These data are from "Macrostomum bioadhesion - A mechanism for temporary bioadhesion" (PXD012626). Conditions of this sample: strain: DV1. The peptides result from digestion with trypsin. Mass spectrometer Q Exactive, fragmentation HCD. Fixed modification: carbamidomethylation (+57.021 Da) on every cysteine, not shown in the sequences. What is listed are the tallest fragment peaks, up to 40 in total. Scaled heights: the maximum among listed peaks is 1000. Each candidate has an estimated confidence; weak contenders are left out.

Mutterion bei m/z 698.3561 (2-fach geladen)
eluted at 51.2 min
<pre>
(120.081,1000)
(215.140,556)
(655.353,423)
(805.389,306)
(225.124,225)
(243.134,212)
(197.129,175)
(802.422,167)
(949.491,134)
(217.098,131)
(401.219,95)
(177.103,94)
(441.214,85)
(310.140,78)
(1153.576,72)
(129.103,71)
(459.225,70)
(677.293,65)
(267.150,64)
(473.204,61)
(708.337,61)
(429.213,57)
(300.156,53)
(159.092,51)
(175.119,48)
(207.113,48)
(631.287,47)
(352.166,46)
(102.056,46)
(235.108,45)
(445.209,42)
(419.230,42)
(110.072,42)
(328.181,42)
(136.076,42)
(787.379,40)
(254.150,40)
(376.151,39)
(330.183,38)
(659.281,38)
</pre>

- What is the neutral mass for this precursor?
  Multiplying (m/z − 1.00728) by 2 gives a neutral mass of 1394.698 Da.

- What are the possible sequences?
  ELGFFFPASGPAR
Match confidence: almost certain, 99%

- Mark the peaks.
  102.056 -> a1, 120.081 -> imm F, 175.119 -> y1, 215.140 -> a2, 225.124 -> b2-H2O, 243.134 -> b2, 300.156 -> b3, 328.181 -> y7++, 352.166 -> internal GFF, 429.213 -> b4-H2O, 655.353 -> y7, 802.422 -> y8, 949.491 -> y9, 1153.576 -> y11

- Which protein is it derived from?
  DM10 domain-containing protein (A0A1I8GUN8), residues 280 to 292; it is shared, with other genes numbering 4.

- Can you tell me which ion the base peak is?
  m/z 120.081 corresponds to imm F, i.e. the immonium ion of phenylalanine.

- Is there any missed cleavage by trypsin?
  No.

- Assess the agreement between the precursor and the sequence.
  m/z (calc) = 698.3564; error = -0.5 ppm.